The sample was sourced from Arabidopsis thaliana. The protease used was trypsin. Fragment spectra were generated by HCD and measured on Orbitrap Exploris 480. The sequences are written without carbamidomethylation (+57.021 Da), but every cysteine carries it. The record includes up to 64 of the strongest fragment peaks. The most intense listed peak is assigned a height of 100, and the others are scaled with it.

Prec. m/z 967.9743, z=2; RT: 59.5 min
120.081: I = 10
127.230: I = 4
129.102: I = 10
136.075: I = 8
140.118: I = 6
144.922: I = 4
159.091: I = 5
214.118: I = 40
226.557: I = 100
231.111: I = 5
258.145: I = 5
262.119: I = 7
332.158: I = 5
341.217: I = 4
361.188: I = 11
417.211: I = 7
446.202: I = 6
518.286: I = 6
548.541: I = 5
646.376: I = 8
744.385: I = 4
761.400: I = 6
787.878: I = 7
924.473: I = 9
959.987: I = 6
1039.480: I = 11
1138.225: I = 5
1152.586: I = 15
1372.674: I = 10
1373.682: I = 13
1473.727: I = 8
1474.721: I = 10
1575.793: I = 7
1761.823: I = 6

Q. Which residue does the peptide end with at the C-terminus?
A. Residue: lysine (K).

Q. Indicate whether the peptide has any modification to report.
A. No, nothing to report.

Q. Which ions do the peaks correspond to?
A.
* 518.286 = y4+
* 646.376 = y5+
* 761.400 = y6+
* 924.473 = y7+
* 1039.480 = y8+
* 1152.586 = y9+
* 1372.674 = y11+
* 1473.727 = y12+
* 787.878 = y13++
* 214.118 = b2+
* 361.188 = b3+
* 129.102 = y1-H2O+
* 258.145 = y2-H2O+
* 744.385 = y6-NH3+
* 262.119 = int NF
* 120.081 = imm F
* 136.075 = imm Y
* 1373.682 = y11+ 13C
* 1474.721 = y12+ 13C

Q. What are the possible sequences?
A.
1. VNFTTGYIDYDKLEEK - 99%

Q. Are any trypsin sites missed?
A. Yes, 1: after K12.

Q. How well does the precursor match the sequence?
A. m/z calculated: 967.9727. Resulting error: +1.6 ppm.

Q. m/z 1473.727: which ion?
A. The signal at m/z 1473.727 corresponds to y12+, namely the last 12 residues (TGYIDYDKLEEK), charge 1+.

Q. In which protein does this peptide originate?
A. Serine hydroxymethyltransferase 4 (SHM4, O23254), residues 161 to 176 (shared; other genes: 2).